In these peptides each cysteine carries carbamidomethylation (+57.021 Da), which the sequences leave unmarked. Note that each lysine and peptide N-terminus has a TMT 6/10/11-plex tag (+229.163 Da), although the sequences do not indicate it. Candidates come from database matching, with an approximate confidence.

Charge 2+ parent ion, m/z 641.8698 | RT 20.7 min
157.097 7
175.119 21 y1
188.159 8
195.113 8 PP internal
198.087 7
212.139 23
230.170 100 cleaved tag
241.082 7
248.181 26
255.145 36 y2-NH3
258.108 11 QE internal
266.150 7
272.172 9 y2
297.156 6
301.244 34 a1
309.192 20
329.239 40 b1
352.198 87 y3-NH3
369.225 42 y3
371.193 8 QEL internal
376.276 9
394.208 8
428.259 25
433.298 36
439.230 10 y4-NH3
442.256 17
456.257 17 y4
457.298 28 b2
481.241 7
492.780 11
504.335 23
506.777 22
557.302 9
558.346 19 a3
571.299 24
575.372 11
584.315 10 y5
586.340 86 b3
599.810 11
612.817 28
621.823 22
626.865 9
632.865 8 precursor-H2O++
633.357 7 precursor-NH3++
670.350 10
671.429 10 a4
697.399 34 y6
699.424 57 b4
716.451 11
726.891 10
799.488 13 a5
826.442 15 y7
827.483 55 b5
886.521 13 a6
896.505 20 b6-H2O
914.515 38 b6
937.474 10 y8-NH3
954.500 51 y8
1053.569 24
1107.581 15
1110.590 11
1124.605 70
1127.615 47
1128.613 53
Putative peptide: VQELQSPPR (near certain, 99%)
Formula: C53[13C]4H96N15[15N]O17 | Precursor error: +0.5 ppm | Backbone bonds with an ion: 8 of 8 | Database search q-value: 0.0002

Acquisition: The analysed material came from Rattus norvegicus. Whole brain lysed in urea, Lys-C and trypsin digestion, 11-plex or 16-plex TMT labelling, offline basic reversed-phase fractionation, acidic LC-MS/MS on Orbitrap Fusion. Cleavage enzyme: trypsin. Acquisition: HCD on Orbitrap Fusion.